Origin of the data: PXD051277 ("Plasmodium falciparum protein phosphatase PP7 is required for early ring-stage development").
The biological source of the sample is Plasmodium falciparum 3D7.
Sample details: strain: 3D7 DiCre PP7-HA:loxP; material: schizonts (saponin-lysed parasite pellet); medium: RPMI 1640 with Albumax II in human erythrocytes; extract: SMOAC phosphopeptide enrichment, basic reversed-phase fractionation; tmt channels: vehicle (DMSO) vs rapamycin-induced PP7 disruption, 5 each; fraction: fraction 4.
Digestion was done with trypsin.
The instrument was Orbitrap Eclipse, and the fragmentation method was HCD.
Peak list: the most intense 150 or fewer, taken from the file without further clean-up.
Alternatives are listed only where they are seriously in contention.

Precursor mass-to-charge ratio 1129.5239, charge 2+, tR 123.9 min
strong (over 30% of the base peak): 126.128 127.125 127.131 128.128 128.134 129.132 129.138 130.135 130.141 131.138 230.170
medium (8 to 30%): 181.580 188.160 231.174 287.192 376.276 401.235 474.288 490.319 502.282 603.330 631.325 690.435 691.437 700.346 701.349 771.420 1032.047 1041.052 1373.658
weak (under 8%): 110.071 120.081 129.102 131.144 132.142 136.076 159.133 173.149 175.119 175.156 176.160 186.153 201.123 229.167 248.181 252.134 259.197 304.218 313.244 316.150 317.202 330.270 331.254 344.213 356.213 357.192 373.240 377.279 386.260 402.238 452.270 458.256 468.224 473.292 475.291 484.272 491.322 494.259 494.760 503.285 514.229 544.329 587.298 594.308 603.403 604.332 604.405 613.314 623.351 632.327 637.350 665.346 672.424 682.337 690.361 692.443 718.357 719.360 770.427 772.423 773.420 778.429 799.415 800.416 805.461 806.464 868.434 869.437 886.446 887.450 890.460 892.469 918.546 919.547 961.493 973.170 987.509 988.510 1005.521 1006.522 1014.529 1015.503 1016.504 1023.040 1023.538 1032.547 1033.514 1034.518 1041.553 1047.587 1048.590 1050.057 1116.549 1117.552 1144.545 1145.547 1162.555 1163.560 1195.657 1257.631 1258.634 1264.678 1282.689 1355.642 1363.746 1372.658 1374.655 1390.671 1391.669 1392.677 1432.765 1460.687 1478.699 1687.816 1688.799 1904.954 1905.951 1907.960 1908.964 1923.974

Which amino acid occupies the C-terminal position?
Lysine, written K.

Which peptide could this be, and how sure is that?
(+229.16)-GNTES(+79.97)VS(+79.97)FEIDSINK(+229.16) - 95%

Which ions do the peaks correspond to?
120.081 is imm. F; 126.128 is reporter ion; 127.125 is reporter ion; 127.131 is reporter ion; 128.128 is reporter ion; 128.134 is reporter ion; 129.132 is reporter ion; 129.138 is reporter ion; 130.135 is reporter ion; 130.141 is reporter ion; 131.138 is reporter ion; 131.144 is reporter ion; 132.142 is reporter ion 13C; 230.170 is cleaved tag; 231.174 is cleaved tag 13C; 259.197 is a1; 287.192 is b1; 316.150 is internal-IDS; 373.240 is a2; 376.276 is y1; 377.279 is y1 13C; 401.235 is b2; 402.238 is b2 13C; 473.292 is y2-NH3; 474.288 is a3; 475.291 is a3 13C; 484.272 is b3-H2O; 490.319 is y2; 491.322 is y2 13C; 502.282 is b3; 503.285 is b3 13C; 603.330 is a4; 603.403 is y3; 604.332 is a4 13C; 604.405 is y3 13C; 613.314 is b4-H2O; 631.325 is b4; 632.327 is b4 13C; 672.424 is y4-H2O; 690.435 is y4; 691.437 is y4 13C; 692.443 is y4 13C2; 700.346 is b5-H3PO4; 701.349 is b5-H3PO4 13C; 799.415 is b6-H3PO4; 800.416 is b6-H3PO4 13C; 805.461 is y5; 806.464 is y5 13C; 918.546 is y6; 919.547 is y6 13C; 1047.587 is y7; 1048.590 is y7 13C

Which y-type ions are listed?
y1, y2, y3, y4, y5, y6 and y7.

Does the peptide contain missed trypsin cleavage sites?
No missed sites.

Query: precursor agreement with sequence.
Referenced to the computed m/z of 1129.5234, the error is +0.5 ppm.